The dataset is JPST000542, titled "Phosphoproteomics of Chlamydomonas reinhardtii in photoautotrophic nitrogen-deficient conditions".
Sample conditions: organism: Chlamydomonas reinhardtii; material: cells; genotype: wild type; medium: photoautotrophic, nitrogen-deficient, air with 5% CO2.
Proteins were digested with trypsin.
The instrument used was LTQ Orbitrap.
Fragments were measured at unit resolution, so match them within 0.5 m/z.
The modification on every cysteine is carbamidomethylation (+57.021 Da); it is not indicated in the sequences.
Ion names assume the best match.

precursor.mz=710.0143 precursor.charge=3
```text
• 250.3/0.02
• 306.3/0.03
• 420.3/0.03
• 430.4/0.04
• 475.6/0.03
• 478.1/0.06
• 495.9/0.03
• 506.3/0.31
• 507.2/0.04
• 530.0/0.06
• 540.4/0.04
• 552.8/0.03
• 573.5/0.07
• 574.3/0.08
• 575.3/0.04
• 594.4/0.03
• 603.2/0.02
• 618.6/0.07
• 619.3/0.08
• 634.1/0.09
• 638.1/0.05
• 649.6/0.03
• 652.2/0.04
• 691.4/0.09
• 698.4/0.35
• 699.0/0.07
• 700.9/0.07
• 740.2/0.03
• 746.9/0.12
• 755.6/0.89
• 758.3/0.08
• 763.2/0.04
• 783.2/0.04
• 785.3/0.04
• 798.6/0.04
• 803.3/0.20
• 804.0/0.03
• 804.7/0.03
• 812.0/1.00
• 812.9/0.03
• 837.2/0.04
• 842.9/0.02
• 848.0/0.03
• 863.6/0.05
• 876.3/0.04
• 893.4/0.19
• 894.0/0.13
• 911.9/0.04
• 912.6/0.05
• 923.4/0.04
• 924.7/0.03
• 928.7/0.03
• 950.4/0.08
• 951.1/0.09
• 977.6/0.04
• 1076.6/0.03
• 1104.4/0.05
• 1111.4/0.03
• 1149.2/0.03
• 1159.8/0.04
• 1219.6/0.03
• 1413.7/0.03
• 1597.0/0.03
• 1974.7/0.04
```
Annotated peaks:
y(14)²⁺	812.0
y(13)²⁺	755.6
y(12)²⁺	698.4
b(4)	506.3
b(7)-NH3 or y(14)-H2O²⁺	803.3
y(15)²⁺	893.4
y(16)³⁺	634.1
b(5)	619.3
y(16)²⁺	950.4
y(5)	618.6
b(15)²⁺	863.6
b(17)²⁺	977.6
y(6)	785.3
y(14)-H3PO4²⁺	763.2
b(4) M+1	507.2
b(17)-H3PO4²⁺	928.7
y(12)-H3PO4²⁺	649.6
Suggested sequence: (ac)-GENYLNSPISLIS(ph)KSDIR (0.70); or (ac)-GENYLNSPIS(ph)LISKSDIR (0.15); or (ac)-GENYLNS(ph)PISLISKSDIR (0.05); or (ac)-GENYLNSPISLISKS(ph)DIR (0.05)
Precursor neutral mass: 2127.021 Da